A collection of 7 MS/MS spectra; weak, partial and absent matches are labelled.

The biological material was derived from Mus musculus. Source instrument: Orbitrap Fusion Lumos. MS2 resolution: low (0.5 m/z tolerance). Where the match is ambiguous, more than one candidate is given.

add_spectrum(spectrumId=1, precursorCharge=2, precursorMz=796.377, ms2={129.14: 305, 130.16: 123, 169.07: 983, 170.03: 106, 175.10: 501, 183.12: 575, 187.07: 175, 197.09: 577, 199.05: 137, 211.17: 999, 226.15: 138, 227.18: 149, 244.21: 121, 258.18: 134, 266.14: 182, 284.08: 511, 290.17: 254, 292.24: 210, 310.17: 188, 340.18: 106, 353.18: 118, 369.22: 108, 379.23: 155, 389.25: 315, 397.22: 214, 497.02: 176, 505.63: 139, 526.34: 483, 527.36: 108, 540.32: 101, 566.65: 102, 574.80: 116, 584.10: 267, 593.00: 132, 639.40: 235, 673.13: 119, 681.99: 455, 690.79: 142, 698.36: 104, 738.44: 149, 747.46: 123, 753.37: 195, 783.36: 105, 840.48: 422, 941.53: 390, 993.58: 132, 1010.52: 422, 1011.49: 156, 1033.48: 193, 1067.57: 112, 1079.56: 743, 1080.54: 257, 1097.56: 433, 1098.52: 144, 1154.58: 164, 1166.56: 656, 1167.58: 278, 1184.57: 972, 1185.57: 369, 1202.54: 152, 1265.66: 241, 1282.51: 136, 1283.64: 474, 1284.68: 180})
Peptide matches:
1) LPVSSS[Phospho]TSNLHVDR: very likely, 85%
2) LPVSSST[Phospho]SNLHVDR: long shot, 10%
The site of the modification is ambiguous.
From protein: Tetratricopeptide repeat protein 7B (Ttc7b, E9Q6P5)
Order taken from the database: L1-P2, S5-S6
Peak identities (best match):
- y1, 175.10
- a2, 183.12
- b2, 211.17
- y2, 290.17
- b3-H2O, 292.24
- b3, 310.17
- a4, 369.22
- b4-H2O, 379.23
- y3, 389.25
- b4, 397.22
- y4, 526.34
- y4+i, 527.36
- y11-H3PO4^2, 593.00
- y5, 639.40
- precursor-H3PO4^2, 747.46
- y6, 753.37
- y7, 840.48
- y8, 941.53
- y9-H3PO4, 1010.52
- y9-H3PO4+i, 1011.49
- y10-H3PO4, 1097.56
- y10-H3PO4+i, 1098.52
- y11-H3PO4, 1184.57
- y11-H3PO4+i, 1185.57
- y11, 1282.51
- y12-H3PO4, 1283.64

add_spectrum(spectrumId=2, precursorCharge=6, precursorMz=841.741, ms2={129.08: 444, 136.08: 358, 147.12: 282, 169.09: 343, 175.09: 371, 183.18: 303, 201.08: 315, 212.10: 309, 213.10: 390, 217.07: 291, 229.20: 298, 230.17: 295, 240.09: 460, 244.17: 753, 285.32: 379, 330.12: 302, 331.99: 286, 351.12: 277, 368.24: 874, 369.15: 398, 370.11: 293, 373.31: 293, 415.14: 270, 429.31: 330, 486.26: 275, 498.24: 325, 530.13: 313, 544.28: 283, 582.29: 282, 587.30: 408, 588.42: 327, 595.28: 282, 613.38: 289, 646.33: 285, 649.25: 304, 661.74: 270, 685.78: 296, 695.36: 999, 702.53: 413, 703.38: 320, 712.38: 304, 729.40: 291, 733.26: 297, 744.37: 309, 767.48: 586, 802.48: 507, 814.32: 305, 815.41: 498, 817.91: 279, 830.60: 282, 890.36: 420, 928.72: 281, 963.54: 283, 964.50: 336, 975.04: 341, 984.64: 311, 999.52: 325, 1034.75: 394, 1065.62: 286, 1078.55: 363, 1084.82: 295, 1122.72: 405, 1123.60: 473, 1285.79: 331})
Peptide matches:
1) RKT[Phospho]PPVSPDSEDIASSLDEQQQEMAASAAFIDQHYGHLIDTVLVR: likely, 65%
2) RKTPPVS[Phospho]PDSEDIASSLDEQQQEMAASAAFIDQHYGHLIDTVLVR: long shot, 35%
The site of the modification is ambiguous.
From protein: MAGUK p55 subfamily member 3 (Mpp3, O88910)
Peak identities (best match):
- a1, 129.08
- imm Y, 136.08
- y1, 175.09
- b2, 285.32
- b3-H3PO4, 368.24
- y4, 486.26
- b9^2, 530.13
- y5, 587.30
- b12-H3PO4^2, 646.33
- b12^2, 695.36
- y6, 702.53
- y7, 815.41
- b22^3, 830.60
- y8, 928.72
- y16^2, 963.54
- y18^2, 1034.75
- y9, 1065.62
- y10, 1122.72
- y11, 1285.79

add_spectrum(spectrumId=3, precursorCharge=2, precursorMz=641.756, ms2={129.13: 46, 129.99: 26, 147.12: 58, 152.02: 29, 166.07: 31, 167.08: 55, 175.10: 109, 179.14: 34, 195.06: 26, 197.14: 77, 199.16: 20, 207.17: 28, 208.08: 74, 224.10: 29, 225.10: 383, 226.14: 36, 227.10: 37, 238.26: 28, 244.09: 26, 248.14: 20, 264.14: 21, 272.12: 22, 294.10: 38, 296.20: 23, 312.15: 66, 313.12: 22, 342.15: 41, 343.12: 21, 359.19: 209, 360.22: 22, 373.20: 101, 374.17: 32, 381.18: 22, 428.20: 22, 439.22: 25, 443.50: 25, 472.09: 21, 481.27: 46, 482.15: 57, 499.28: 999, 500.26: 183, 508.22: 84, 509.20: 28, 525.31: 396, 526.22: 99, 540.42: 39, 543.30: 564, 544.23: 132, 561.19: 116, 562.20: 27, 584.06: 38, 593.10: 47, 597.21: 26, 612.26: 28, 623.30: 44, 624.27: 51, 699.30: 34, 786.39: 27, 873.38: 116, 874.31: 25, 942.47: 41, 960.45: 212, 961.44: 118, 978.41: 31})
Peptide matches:
1) SHSSSSSPS[Phospho]PSR: toss-up, 50%
2) SHSSSSS[Phospho]PSPSR: long shot, 30%
The site of the modification is ambiguous.
Peak identities (best match):
- y1, 175.10
- a2, 197.14
- b2-H2O, 207.17
- b2, 225.10
- b3-H2O, 294.10
- b3, 312.15
- y3-NH3, 342.15
- y3, 359.19
- y3+i, 360.22
- b4-H2O, 381.18
- y4-H3PO4, 428.20
- y4-H2O, 508.22
- y5-H3PO4, 525.31
- y4, 526.22
- y6-H3PO4, 612.26
- y5, 623.30
- y7-H3PO4, 699.30
- y8-H3PO4, 786.39
- y9-H3PO4, 873.38
- y9-H3PO4+i, 874.31
- y10-H3PO4, 960.45
- y10-H3PO4+i, 961.44

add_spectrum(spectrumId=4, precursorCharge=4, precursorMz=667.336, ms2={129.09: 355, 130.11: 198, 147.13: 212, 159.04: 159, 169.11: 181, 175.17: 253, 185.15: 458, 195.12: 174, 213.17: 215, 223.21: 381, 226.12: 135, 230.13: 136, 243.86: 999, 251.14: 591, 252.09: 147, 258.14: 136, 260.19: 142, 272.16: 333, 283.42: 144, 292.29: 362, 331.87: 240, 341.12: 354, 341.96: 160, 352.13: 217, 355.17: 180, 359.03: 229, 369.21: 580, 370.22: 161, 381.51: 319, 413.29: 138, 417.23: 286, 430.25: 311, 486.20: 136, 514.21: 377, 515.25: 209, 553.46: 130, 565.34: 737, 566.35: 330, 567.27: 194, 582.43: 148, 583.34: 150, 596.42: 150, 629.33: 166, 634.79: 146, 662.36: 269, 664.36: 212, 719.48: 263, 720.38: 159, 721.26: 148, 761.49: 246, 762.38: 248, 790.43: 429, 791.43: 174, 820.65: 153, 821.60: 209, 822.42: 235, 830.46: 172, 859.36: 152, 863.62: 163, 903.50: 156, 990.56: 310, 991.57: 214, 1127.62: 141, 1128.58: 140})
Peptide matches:
1) HLPS[Phospho]PPLTQEMDLHSIAGPPVPPR: very likely, 95%
From protein: Son of sevenless homolog 1 (Sos1, Q62245)
Order taken from the database: H1-L2, P3-P6, T8-L13, P20-V21
Peak identities:
- y1, 175.17
- y3^2, 185.15
- a2, 223.21
- b2, 251.14
- b4^2 or b5-H3PO4^2, 258.14
- y2, 272.16
- y5^2, 283.42
- y6^2, 331.87
- b6^2, 355.17
- y3, 369.21
- y3+i, 370.22
- b8-H3PO4^2, 413.29
- b4-H3PO4, 417.23
- b5-H3PO4, 514.21
- y5, 565.34
- y5+i, 566.35
- y6, 662.36
- y7, 719.48
- y7+i, 720.38
- b13-H2O^2, 761.49
- y8, 790.43
- y8+i, 791.43
- b7, 822.42
- y16-H2O^2, 863.62
- y9, 903.50
- y10, 990.56
- y10+i, 991.57
- y11, 1127.62

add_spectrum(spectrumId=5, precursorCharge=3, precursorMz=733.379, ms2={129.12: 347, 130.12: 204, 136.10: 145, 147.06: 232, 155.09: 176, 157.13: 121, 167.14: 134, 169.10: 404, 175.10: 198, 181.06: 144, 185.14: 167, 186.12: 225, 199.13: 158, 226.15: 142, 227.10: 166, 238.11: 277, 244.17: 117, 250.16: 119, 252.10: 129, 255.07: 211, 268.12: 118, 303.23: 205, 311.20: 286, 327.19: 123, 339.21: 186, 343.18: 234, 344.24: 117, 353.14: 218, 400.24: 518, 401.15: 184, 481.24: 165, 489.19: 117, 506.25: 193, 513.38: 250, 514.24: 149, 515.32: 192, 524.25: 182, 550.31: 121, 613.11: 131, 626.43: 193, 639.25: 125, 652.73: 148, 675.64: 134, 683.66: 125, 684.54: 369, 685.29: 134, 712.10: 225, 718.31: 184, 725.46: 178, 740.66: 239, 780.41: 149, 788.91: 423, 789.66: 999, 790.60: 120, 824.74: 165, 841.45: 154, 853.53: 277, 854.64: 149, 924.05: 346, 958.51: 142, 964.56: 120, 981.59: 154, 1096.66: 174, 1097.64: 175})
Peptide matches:
1) GQS[Phospho]PTAPGPTKDQGAVLLGPVK: very likely, 95%
From protein: Microtubule-associated protein 6 (Map6, Q7TSJ2)
Order taken from the database: G1-Q2, P4-T5, P9-T10, G14-A15, P20-V21
Peak identities:
- y1-H2O, 129.12
- y1, 147.06
- b2-NH3, 169.10
- b2, 186.12
- b3-H3PO4, 255.07
- y3, 343.18
- b3, 353.14
- y4, 400.24
- y4+i, 401.15
- y5, 513.38
- b6-H3PO4, 524.25
- y12^2, 613.11
- y6, 626.43
- y14^2, 712.10
- y7, 725.46
- y15^2, 740.66
- y16^2, 788.91
- y17^2, 824.74
- y9, 853.53
- y9+i, 854.64
- y10-NH3, 964.56
- y10, 981.59
- y11, 1096.66

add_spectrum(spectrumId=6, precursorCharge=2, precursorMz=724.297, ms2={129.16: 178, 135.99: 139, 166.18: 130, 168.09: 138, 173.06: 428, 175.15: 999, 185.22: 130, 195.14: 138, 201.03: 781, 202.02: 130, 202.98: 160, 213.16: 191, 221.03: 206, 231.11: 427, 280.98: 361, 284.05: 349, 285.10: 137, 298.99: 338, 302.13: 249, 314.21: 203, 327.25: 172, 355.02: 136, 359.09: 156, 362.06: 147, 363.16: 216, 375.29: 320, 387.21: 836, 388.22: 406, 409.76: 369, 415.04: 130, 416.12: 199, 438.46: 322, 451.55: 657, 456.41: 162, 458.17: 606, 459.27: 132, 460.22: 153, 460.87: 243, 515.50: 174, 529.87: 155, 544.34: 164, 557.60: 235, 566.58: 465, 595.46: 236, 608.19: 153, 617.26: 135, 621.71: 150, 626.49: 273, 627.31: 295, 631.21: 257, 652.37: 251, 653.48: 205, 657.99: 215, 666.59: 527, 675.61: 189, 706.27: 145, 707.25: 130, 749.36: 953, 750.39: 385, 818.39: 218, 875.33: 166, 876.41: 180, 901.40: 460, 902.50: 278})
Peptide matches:
1) AETETS[Phospho]PGHAPDR: very likely, 95%
From protein: Transmembrane protein 51 (Tmem51, Q99LG1)
Order taken from the database: A1-E2, E4-S6, G8-H9, P11-D12
Peak identities:
- a2, 173.06
- y1, 175.15
- b2, 201.03
- b3-H2O, 284.05
- b3, 302.13
- y7^2, 375.29
- y3, 387.21
- y8-H3PO4^2, 409.76
- y4, 458.17
- y4+i, 459.27
- y6, 652.37
- y7, 749.36
- y7+i, 750.39
- y8-H3PO4, 818.39

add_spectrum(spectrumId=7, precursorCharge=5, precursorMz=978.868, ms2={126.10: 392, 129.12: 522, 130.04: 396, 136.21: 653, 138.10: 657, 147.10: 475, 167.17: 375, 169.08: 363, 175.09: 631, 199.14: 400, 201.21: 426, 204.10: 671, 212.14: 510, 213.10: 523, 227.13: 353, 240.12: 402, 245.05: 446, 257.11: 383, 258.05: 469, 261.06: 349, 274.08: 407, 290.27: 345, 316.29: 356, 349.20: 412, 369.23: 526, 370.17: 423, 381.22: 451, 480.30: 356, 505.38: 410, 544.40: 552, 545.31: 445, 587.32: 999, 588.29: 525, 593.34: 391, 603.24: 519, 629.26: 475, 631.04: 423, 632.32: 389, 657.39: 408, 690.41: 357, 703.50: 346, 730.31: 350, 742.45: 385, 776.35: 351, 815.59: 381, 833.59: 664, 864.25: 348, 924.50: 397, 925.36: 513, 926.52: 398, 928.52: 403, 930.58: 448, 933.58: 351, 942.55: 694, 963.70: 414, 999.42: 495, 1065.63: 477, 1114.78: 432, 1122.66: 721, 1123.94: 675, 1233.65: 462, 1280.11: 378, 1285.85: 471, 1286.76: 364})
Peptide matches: unknown